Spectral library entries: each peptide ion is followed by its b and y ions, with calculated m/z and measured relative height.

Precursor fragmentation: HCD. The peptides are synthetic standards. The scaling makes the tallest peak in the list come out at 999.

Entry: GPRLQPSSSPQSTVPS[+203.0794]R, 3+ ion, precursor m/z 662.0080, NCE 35
- 155.081, 20 <b2+>
- 175.119, 250 <y1+>
- 311.183, 140 <b3+>
- 325.193, 40 <b6++>
- 368.709, 60 <b7++>
- 424.267, 80 <b4+>
- 455.741, 80 <b9++>
- 504.267, 40 <b10++>
- 537.775, 80 <y8++>
- 552.325, 619 <b5+>
- 562.283, 979 <y3+>
- 568.296, 90 <b11++>
- 649.378, 30 <b6+>
- 661.352, 280 <y4+>
- 662.336, 130 <b13++>
- 736.410, 170 <b7+>
- 762.399, 320 <y5+>
- 823.442, 220 <b8+>
- 849.431, 849 <y6+>
- 910.474, 999 <b9+>
- 977.490, 210 <y7+>
- 1074.543, 370 <y8+>
- 1135.585, 80 <b11+>
- 1422.734, 130 <b14+>

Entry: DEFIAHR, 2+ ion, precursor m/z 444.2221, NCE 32
- 175.119, 330 <y1+>
- 245.077, 659 <b2+>
- 248.653, 40 <y4++>
- 312.178, 180 <y2+>
- 322.187, 110 <y5++>
- 383.215, 999 <y3+>
- 392.145, 120 <b3+>
- 496.299, 739 <y4+>
- 643.367, 659 <y5+>

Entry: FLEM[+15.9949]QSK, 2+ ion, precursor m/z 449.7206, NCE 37
- 147.113, 261 <y1+>
- 234.145, 645 <y2+>
- 261.160, 261 <b2+>
- 362.203, 446 <y3+>
- 376.186, 31 <y6++>
- 509.239, 553 <y4+>
- 638.281, 999 <y5+>
- 751.365, 415 <y6+>

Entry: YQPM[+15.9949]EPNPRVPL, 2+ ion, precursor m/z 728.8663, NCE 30
- 132.102, 10 <y1+>
- 229.155, 170 <y2+>
- 292.129, 240 <b2+>
- 328.223, 10 <y3+>
- 396.740, 20 <y7++>
- 534.779, 20 <y9++>
- 581.377, 90 <y5+>
- 583.305, 999 <y10++>
- 695.420, 20 <y6+>
- 792.473, 360 <y7+>
- 921.515, 120 <y8+>
- 1068.551, 40 <y9+>
- 1165.603, 460 <y10+>
- 1228.578, 20 <b10+>

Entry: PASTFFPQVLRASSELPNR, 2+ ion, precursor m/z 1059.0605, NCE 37
- 169.097, 539 <b2+>
- 175.119, 999 <y1+>
- 256.129, 444 <b3+>
- 357.177, 428 <b4+>
- 386.215, 555 <y3+>
- 499.299, 872 <y4+>
- 504.245, 190 <b5+>
- 651.314, 301 <b6+>
- 733.907, 444 <y13++>
- 802.405, 159 <y7+>
- 807.442, 174 <y14++>
- 873.442, 380 <y8+>
- 880.976, 159 <y15++>
- 975.016, 174 <y17++>
- 1010.534, 143 <y18++>
- 1618.822, 539 <b15+>
- 1731.906, 206 <b16+>
- 1943.002, 190 <b18+>

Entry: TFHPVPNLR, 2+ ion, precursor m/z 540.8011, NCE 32
- 175.119, 20 <y1+>
- 348.214, 40 <y6++>
- 386.182, 320 <b3+>
- 416.743, 320 <y7++>
- 499.299, 100 <y4+>
- 582.303, 10 <b5+>
- 598.367, 40 <y5+>
- 695.420, 999 <y6+>
- 832.479, 50 <y7+>

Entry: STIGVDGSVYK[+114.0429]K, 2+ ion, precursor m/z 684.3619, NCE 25
- 147.113, 100 <y1+>
- 189.087, 140 <b2+>
- 302.171, 40 <b3+>
- 359.193, 260 <b4+>
- 389.251, 120 <y2+>
- 455.735, 20 <y7++>
- 458.261, 120 <b5+>
- 505.269, 30 <y8++>
- 533.780, 120 <y9++>
- 552.314, 180 <y3+>
- 573.288, 70 <b6+>
- 590.322, 579 <y10++>
- 640.846, 60 <y11++>
- 651.382, 80 <y4+>
- 738.414, 90 <y5+>
- 795.436, 360 <y6+>
- 816.410, 10 <b9+>
- 910.463, 999 <y7+>
- 979.473, 10 <b10+>
- 1009.531, 230 <y8+>
- 1066.553, 859 <y9+>
- 1179.637, 120 <y10+>
- 1221.611, 60 <b11+>